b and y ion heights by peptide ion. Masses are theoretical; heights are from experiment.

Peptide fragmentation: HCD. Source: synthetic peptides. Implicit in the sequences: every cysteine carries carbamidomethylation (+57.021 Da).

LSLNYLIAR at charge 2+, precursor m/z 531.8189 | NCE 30
- ion at 175.119, 16 y1
- ion at 201.123, 39 b2
- ion at 246.156, 20 y2
- ion at 314.207, 1 b3
- ion at 359.240, 35 y3
- ion at 428.250, 6 b4
- ion at 431.761, 4 y7^2
- ion at 472.324, 54 y4
- ion at 591.314, 4 b5
- ion at 635.388, 62 y5
- ion at 704.398, 1 b6
- ion at 749.430, 100 y6
- ion at 862.515, 58 y7
- ion at 949.547, 56 y8

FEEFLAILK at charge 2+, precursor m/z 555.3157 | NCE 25
- ion at 147.113, 5 y1
- ion at 260.197, 9 y2
- ion at 277.118, 56 b2
- ion at 373.281, 5 y3
- ion at 406.161, 12 b3
- ion at 444.318, 10 y4
- ion at 481.781, 1 y8^2
- ion at 553.229, 3 b4
- ion at 557.402, 10 y5
- ion at 666.313, 2 b5
- ion at 704.471, 29 y6
- ion at 737.350, 4 b6
- ion at 833.513, 100 y7
- ion at 850.435, 3 b7
- ion at 962.556, 26 y8

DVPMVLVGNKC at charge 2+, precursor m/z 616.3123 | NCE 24
- ion at 179.048, 4 y1
- ion at 215.103, 5 b2
- ion at 307.143, 1 y2
- ion at 312.155, 2 b3
- ion at 395.218, 1 y7^2
- ion at 421.186, 1 y3
- ion at 443.196, 2 b4
- ion at 460.738, 1 y8^2
- ion at 478.208, 10 y4
- ion at 509.265, 100 y9^2
- ion at 542.264, 4 b5
- ion at 558.799, 1 y10^2
- ion at 577.276, 7 y5
- ion at 655.348, 3 b6
- ion at 690.360, 8 y6
- ion at 754.417, 2 b7
- ion at 789.429, 5 y7
- ion at 811.438, 1 b8
- ion at 920.469, 2 y8
- ion at 925.481, 1 b9
- ion at 1017.522, 8 y9
- ion at 1053.576, 1 b10

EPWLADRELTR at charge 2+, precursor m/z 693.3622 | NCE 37
- ion at 175.119, 33 y1
- ion at 227.103, 4 b2
- ion at 276.167, 4 y2
- ion at 337.701, 28 y5^2
- ion at 389.251, 11 y3
- ion at 413.182, 5 b3
- ion at 430.733, 1 y7^2
- ion at 487.275, 5 y8^2
- ion at 518.293, 8 y4
- ion at 526.266, 2 b4
- ion at 580.315, 13 y9^2
- ion at 628.841, 100 y10^2
- ion at 674.394, 10 y5
- ion at 868.431, 4 b7
- ion at 973.543, 3 y8
- ion at 997.474, 2 b8
- ion at 1211.605, 4 b10

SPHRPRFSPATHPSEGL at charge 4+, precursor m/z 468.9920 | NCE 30
- ion at 132.102, 25 y1
- ion at 185.092, 9 b2
- ion at 189.123, 11 y2
- ion at 366.207, 2 b6^2
- ion at 457.906, 10 b12^3
- ion at 478.252, 1 b4
- ion at 483.257, 2 b8^2
- ion at 490.257, 2 b13^3
- ion at 519.267, 21 b14^3
- ion at 562.282, 15 b15^3
- ion at 567.302, 2 b10^2
- ion at 581.289, 73 b16^3
- ion at 617.826, 18 b11^2
- ion at 686.355, 100 b12^2

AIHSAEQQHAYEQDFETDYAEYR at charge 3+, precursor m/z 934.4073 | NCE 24
- ion at 175.119, 16 y1
- ion at 322.187, 100 b3
- ion at 338.182, 47 y2
- ion at 409.219, 24 b4
- ion at 467.225, 22 y3
- ion at 480.257, 9 b5
- ion at 501.741, 61 b9^2
- ion at 537.260, 70 b10^2
- ion at 538.262, 37 y4
- ion at 609.299, 23 b6
- ion at 618.791, 50 b11^2
- ion at 683.313, 64 b12^2
- ion at 701.325, 60 y5
- ion at 737.358, 17 b7
- ion at 747.342, 48 b13^2
- ion at 804.856, 80 b14^2
- ion at 816.352, 30 y6
- ion at 865.416, 40 b8
- ion at 878.390, 32 b15^2
- ion at 917.400, 100 y7
- ion at 942.911, 40 b16^2
- ion at 968.903, 18 y15^2
- ion at 993.435, 10 b17^2
- ion at 1046.443, 57 y8
- ion at 1050.948, 21 b18^2
- ion at 1073.512, 9 b10
- ion at 1096.961, 8 y17^2
- ion at 1161.483, 9 y18^2
- ion at 1193.511, 63 y9
- ion at 1197.001, 19 y19^2
- ion at 1232.520, 34 b21^2
- ion at 1236.576, 9 b11
- ion at 1240.517, 88 y20^2
- ion at 1308.538, 53 y10
- ion at 1309.047, 20 y21^2
- ion at 1436.596, 26 y11
- ion at 1565.639, 22 y12
- ion at 1728.702, 18 y13

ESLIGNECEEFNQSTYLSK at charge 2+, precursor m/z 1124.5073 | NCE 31
- ion at 147.113, 23 y1
- ion at 217.082, 44 b2
- ion at 234.145, 100 y2
- ion at 330.166, 97 b3
- ion at 347.229, 65 y3
- ion at 443.250, 12 b4
- ion at 500.271, 2 b5
- ion at 510.292, 51 y4
- ion at 611.340, 45 y5
- ion at 614.314, 3 b6
- ion at 698.372, 70 y6
- ion at 743.357, 7 b7
- ion at 826.430, 30 y7
- ion at 940.473, 60 y8
- ion at 959.928, 3 y16^2
- ion at 1087.542, 50 y9
- ion at 1216.584, 30 y10
- ion at 1345.627, 29 y11
- ion at 1505.658, 33 y12
- ion at 1634.700, 12 y13
- ion at 1748.743, 4 y14
- ion at 1805.765, 19 y15

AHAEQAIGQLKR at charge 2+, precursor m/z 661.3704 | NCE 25
- ion at 175.119, 28 y1
- ion at 209.103, 80 b2
- ion at 280.140, 36 b3
- ion at 303.214, 11 y2
- ion at 409.183, 18 b4
- ion at 416.298, 6 y3
- ion at 537.242, 14 b5
- ion at 544.357, 6 y4
- ion at 557.322, 30 y10^2
- ion at 601.378, 40 y5
- ion at 608.279, 20 b6
- ion at 625.852, 34 y11^2
- ion at 714.462, 19 y6
- ion at 721.363, 27 b7
- ion at 778.384, 6 b8
- ion at 785.499, 28 y7
- ion at 906.443, 6 b9
- ion at 913.558, 29 y8
- ion at 1019.527, 9 b10
- ion at 1042.600, 37 y9
- ion at 1113.637, 100 y10
- ion at 1147.622, 16 b11

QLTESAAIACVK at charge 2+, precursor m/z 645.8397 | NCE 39
- ion at 147.113, 34 y1
- ion at 242.150, 26 b2
- ion at 246.181, 41 y2
- ion at 343.198, 21 b3
- ion at 406.212, 68 y3
- ion at 477.249, 100 y4
- ion at 590.333, 36 y5
- ion at 661.370, 39 y6
- ion at 732.407, 28 y7
- ion at 819.439, 41 y8
- ion at 948.482, 19 y9
- ion at 1049.530, 31 y10

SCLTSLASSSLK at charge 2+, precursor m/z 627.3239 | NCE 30
- ion at 147.113, 47 y1
- ion at 248.070, 100 b2
- ion at 260.197, 15 y2
- ion at 361.154, 23 b3
- ion at 462.202, 10 b4
- ion at 521.293, 16 y5
- ion at 592.330, 40 y6
- ion at 705.414, 21 y7
- ion at 792.446, 56 y8
- ion at 893.494, 86 y9
- ion at 1006.578, 68 y10

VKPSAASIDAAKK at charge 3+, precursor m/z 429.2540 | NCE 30
- ion at 147.113, 12 y1
- ion at 209.145, 3 y4^2
- ion at 228.171, 12 b2
- ion at 242.150, 1 b5^2
- ion at 266.658, 4 y5^2
- ion at 275.208, 12 y2
- ion at 323.200, 2 y6^2
- ion at 346.245, 8 y3
- ion at 366.716, 3 y7^2
- ion at 402.235, 3 y8^2
- ion at 417.282, 20 y4
- ion at 437.753, 4 y9^2
- ion at 481.269, 7 y10^2
- ion at 506.277, 2 b11^2
- ion at 529.796, 100 y11^2
- ion at 532.309, 46 y5
- ion at 554.330, 3 b6
- ion at 593.843, 6 y12^2
- ion at 641.362, 9 b7
- ion at 645.393, 14 y6
- ion at 732.425, 24 y7
- ion at 803.462, 19 y8
- ion at 869.473, 1 b9
- ion at 874.499, 27 y9
- ion at 961.531, 34 y10

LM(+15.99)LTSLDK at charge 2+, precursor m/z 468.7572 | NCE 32
- ion at 147.113, 18 y1
- ion at 261.127, 35 b2
- ion at 262.140, 26 y2
- ion at 374.211, 5 b3
- ion at 375.224, 11 y3
- ion at 412.215, 5 y7^2
- ion at 462.256, 23 y4
- ion at 475.258, 1 b4
- ion at 562.291, 1 b5
- ion at 563.304, 39 y5
- ion at 675.375, 1 b6
- ion at 676.388, 100 y6
- ion at 823.423, 28 y7

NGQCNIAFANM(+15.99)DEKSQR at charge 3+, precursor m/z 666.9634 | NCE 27
- ion at 172.072, 8 b2
- ion at 175.119, 2 y1
- ion at 259.656, 1 y4^2
- ion at 300.130, 15 b3
- ion at 303.178, 1 y2
- ion at 324.177, 1 y5^2
- ion at 381.691, 1 y6^2
- ion at 390.210, 7 y3
- ion at 455.208, 2 y7^2
- ion at 460.161, 4 b4
- ion at 512.230, 7 y8^2
- ion at 518.305, 4 y4
- ion at 547.748, 19 y9^2
- ion at 574.204, 1 b5
- ion at 621.283, 37 y10^2
- ion at 647.347, 5 y5
- ion at 656.801, 100 y11^2
- ion at 687.288, 3 b6
- ion at 713.343, 22 y12^2
- ion at 758.325, 1 b7
- ion at 762.374, 6 y6
- ion at 770.365, 31 y13^2
- ion at 850.380, 57 y14^2
- ion at 905.393, 2 b8
- ion at 909.409, 3 y7
- ion at 914.409, 5 y15^2
- ion at 942.920, 4 y16^2
- ion at 976.431, 1 b9
- ion at 1023.452, 5 y8
- ion at 1094.490, 7 y9
- ion at 1241.558, 6 y10
- ion at 1312.595, 5 y11

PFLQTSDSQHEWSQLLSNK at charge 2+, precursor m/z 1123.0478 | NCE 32
- ion at 147.113, 7 y1
- ion at 245.128, 100 b2
- ion at 261.156, 27 y2
- ion at 348.188, 92 y3
- ion at 358.213, 44 b3
- ion at 461.272, 49 y4
- ion at 486.271, 31 b4
- ion at 574.356, 27 y5
- ion at 587.319, 9 b5
- ion at 635.789, 8 b11^2
- ion at 702.414, 7 y6
- ion at 728.828, 7 b12^2
- ion at 772.344, 6 b13^2
- ion at 789.446, 36 y7
- ion at 836.374, 33 b14^2
- ion at 892.916, 17 b15^2
- ion at 975.526, 31 y8
- ion at 1000.987, 38 y17^2
- ion at 1004.468, 9 b9
- ion at 1074.521, 7 y18^2
- ion at 1104.568, 28 y9
- ion at 1141.527, 25 b10
- ion at 1241.627, 34 y10
- ion at 1270.570, 22 b11
- ion at 1658.777, 18 y14
- ion at 1784.824, 7 b15
- ion at 1897.908, 7 b16